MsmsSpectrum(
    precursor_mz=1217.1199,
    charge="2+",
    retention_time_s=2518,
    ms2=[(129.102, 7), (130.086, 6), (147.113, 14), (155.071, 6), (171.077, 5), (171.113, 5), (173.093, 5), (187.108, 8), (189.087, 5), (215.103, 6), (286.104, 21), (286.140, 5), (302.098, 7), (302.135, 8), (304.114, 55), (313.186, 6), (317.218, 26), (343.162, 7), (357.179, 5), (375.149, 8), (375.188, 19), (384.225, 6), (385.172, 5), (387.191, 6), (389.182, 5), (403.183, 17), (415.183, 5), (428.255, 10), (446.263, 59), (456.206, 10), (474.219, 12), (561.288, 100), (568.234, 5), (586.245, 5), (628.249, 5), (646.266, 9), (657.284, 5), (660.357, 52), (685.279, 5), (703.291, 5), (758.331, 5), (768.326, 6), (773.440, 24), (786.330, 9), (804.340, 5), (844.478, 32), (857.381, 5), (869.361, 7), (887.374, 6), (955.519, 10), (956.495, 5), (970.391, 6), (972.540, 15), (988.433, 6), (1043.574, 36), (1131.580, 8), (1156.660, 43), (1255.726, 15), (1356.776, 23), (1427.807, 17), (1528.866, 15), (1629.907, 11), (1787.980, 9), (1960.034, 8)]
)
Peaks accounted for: [(147.113, "y1"), (317.218, "y3"), (446.263, "y4"), (561.288, "y5"), (660.357, "y6"), (773.440, "y7"), (844.478, "y8"), (972.540, "y9"), (1043.574, "y10"), (1156.660, "y11"), (1255.726, "y12"), (1356.776, "y13"), (1427.807, "y14"), (1528.866, "y15"), (1629.907, "y16"), (1787.980, "y18"), (1960.034, "y20"), (189.087, "b2"), (304.114, "b3"), (403.183, "b4"), (474.219, "b5"), (646.266, "b7"), (703.291, "b8"), (804.340, "b9"), (129.102, "y1-H2O"), (130.086, "y1-NH3"), (428.255, "y4-H2O"), (955.519, "y9-NH3"), (171.077, "b2-H2O"), (286.104, "b3-H2O"), (385.172, "b4-H2O"), (456.206, "b5-H2O"), (685.279, "b8-H2O"), (786.330, "b9-H2O"), (887.374, "b10-H2O"), (375.188, "a4"), (171.113, "internal VA"), (173.093, "internal TA"), (187.108, "internal DV-CO"), (215.103, "internal DV"), (286.140, "internal DVA"), (302.098, "internal N(+0.98)EG"), (302.135, "internal SDV"), (313.186, "internal LAQ"), (343.162, "internal DVAG"), (375.149, "internal DGTT"), (384.225, "internal LAQA"), (415.183, "internal N(+0.98)EGL")]
Candidate: TSDVAGDGTTTATVLAQAIVN(+0.98)EGLK [near certain, 99%]
Formula: C102H173N27O41 | Calculated mass: 2432.2282 Da | Mass error: -1.2 ppm | Matched intensity: 90% | Order taken from the database: T1-S2, G6-D7, G23-L24

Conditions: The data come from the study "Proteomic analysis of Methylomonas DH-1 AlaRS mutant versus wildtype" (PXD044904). Origin (species): Methylomonas sp. Protein digestion was performed with trypsin. Data were collected with HCD fragmentation on Q Exactive Plus.